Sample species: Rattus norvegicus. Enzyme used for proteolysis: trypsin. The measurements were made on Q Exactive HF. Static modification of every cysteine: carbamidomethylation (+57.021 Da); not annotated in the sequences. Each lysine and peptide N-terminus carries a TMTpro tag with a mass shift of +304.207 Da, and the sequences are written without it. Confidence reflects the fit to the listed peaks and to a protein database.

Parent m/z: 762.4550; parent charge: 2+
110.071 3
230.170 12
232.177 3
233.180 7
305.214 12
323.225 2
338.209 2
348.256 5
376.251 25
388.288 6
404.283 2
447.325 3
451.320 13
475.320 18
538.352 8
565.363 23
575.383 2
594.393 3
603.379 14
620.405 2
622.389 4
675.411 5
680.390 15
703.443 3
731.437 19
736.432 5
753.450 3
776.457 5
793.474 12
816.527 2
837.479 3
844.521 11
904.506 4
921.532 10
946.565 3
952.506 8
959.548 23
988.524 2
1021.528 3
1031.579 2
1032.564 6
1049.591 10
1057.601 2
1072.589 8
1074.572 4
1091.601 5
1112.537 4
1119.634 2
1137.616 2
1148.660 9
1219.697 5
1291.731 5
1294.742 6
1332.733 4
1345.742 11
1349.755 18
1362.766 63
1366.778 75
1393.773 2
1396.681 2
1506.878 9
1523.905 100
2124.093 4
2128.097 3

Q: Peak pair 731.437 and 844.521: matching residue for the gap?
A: The observed gap, 113.084, agrees with the residue mass of leucine or isoleucine (L/I), 113.084.

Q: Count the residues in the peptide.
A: Its length is 8 residues.

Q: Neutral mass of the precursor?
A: 1522.895 Da, where the mass equals 2 times (m/z − 1.00728).

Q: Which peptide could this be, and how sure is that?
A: AVQQLDNK - 99%

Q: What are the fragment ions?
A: 451.320: y1, 565.363: y2, 680.390: y3, 793.474: y4, 921.532: y5, 1049.591: y6, 1148.660: y7, 376.251: b1, 475.320: b2, 603.379: b3, 731.437: b4, 844.521: b5, 959.548: b6, 904.506: y5-NH3, 1031.579: y6-H2O, 1032.564: y6-NH3, 348.256: a1, 447.325: a2, 575.383: a3, 703.443: a4, 816.527: a5, 753.450: parent-H2O++, 1523.905: parent, 305.214: intact tag

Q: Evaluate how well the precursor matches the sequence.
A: Computed m/z 762.4555, giving -0.6 ppm error.

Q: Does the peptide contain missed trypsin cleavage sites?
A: None.

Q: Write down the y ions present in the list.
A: y1, y2, y3, y4, y5, y6 and y7.